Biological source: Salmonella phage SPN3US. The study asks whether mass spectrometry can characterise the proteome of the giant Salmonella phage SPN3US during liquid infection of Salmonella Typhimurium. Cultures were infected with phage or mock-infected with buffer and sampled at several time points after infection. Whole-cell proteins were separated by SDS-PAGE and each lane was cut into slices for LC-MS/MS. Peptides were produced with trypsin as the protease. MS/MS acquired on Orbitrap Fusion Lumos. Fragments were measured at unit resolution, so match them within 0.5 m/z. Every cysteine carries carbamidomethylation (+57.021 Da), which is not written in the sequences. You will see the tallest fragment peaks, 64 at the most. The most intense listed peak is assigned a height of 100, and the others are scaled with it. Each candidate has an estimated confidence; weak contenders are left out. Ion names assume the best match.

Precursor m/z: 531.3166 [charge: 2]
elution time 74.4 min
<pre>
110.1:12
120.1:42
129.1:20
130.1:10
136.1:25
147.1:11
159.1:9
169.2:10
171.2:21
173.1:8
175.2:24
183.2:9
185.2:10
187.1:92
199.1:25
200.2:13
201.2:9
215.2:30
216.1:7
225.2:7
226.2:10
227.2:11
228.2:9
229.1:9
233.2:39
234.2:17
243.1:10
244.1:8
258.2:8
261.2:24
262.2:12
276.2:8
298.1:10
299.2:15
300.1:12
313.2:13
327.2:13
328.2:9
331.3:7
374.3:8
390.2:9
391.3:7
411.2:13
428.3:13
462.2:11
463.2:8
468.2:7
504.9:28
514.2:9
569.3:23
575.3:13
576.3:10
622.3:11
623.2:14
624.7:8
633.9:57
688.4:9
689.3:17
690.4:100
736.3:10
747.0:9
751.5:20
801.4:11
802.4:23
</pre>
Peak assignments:
| m/z | ion |
|---|---|
| 147.1 | y1 +K |
| 276.2 | y2 +E |
| 462.2 | y4 +AD |
| 575.3 | y5 +I |
| 688.4 | y6 +L |
| 801.4 | y7 +I |
| 261.2 | b2 +FL |
| 374.3 | b3 +I |
| 129.1 | y1-H2O |
| 258.2 | y2-H2O |
| 243.1 | b2-H2O |
| 233.2 | a2 |
Call: FLILIADEK
Match confidence: probable
Lower-ranked matches: none found
Modified residues: none
Chemical formula: C51H84N10O14
Theoretical neutral mass: 1060.6168 Da
Cleavages seen: 6 of 8
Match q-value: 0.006
Organism: Salmonella phage
Precursor neutral mass: 1060.619 Da
Order not fixed by the main ion series: F1-L2, A6-D7